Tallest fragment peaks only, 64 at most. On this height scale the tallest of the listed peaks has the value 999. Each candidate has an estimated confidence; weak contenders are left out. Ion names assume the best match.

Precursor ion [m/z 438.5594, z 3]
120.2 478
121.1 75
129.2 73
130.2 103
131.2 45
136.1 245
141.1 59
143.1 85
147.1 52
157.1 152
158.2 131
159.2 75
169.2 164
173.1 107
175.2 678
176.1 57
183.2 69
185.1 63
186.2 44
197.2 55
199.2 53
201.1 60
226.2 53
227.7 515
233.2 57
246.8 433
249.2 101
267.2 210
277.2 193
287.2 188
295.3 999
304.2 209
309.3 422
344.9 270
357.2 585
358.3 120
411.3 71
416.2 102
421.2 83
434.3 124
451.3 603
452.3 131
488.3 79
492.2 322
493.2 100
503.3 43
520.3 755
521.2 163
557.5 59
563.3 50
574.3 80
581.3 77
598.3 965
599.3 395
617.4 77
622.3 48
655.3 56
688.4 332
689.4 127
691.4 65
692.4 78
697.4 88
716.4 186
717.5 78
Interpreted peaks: {"175.2": "y1 +R", "304.2": "y2 +E", "451.3": "y3 +F", "226.2": "y3++", "598.3": "y4 +F", "697.4": "y5 +V", "557.5": "y8++ +RYP", "201.1": "b2 +AE", "357.2": "b3 +R", "520.3": "b4 +Y", "617.4": "b5 +P", "309.3": "b5++", "716.4": "b6 +V", "157.1": "y1-H2O", "434.3": "y3-NH3", "581.3": "y4-NH3", "183.2": "b2-H2O", "503.3": "b4-NH3", "173.1": "a2", "120.2": "imm F", "136.1": "imm Y", "358.3": "b3 isotope", "452.3": "y3 isotope", "521.2": "b4 isotope", "599.3": "y4 isotope", "717.5": "b6 isotope"}
Top candidate: AERYPVFFER (99%)
PTMs: none
Error: -0.0 ppm
Explained intensity: 55%
Cleavages seen: 8 of 9
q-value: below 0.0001
From protein: Methoxy mycolic acid synthase 1 (MSMEG_0913, A0QQX8)
Position in protein: 147-156
Observed mass: 1312.656 Da

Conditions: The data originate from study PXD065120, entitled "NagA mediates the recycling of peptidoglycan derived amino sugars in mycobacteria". Organism(s): Mycolicibacterium smegmatis. Sample details: material: whole cells; medium: Middlebrook 7H9; time: mid-exponential phase (OD600 0.8); genotype: wild type. Digestion was done with trypsin. Spectra from Orbitrap Fusion. Expect fragment mass errors of up to 0.5 m/z.